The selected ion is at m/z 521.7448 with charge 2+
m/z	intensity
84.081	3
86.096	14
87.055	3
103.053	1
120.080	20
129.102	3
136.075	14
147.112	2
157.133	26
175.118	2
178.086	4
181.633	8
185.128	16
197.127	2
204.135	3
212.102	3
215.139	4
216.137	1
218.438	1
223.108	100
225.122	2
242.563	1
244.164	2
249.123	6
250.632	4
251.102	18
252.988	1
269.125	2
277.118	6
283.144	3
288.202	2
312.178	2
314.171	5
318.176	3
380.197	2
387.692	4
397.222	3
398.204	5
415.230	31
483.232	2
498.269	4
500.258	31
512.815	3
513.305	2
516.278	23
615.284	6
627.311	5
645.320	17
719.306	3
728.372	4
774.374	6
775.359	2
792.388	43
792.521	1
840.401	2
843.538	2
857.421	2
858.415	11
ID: SYFETPNGK
Confidence in the match: confident
PTMs: none; Calculated mass: 1041.4767 Da; Precursor error: -1.6 ppm; Bond coverage: 7 of 8; Measured neutral mass: 1041.475 Da
Fragment ions: 84.081 immonium K-NH3 | 87.055 immonium N | 120.080 immonium F | 129.102 y_1-H2O+ | 136.075 immonium Y | 147.112 y_1+ | 204.135 y_2+ | 212.102 int(PN) | 223.108 a_2+ | 249.123 int(FE-CO) | 251.102 b_2+ | 269.125 int(PNG) | 277.118 int(FE) | 318.176 y_3+ | 387.692 y_7-H2O++ | 397.222 y_4-H2O+ | 398.204 y_4-NH3+ | 415.230 y_4+ | 498.269 y_5-H2O+ | 516.278 y_5+ | 627.311 y_6-H2O+ | 645.320 y_6+ | 774.374 y_7-H2O+ | 775.359 y_7-NH3+ | 792.388 y_7+
Another precursor seems to contribute: ALEIDPNNR, 2+, precursor 521.27. Ions: 175.118 y_1+ | 185.128 b_2+ | 314.171 b_3+ | 500.258 y_4+ | 615.284 y_5+ | 728.372 y_6+

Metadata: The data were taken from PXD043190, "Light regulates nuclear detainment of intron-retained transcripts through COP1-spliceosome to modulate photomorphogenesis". Sample organism: Arabidopsis thaliana. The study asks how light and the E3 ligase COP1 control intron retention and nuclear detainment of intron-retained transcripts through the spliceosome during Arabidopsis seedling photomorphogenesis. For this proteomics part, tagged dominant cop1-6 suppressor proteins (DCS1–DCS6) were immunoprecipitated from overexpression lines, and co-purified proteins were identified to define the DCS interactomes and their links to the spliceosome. Peptides were produced with trypsin as the protease. Fragmentation by HCD; spectra measured on Orbitrap Fusion.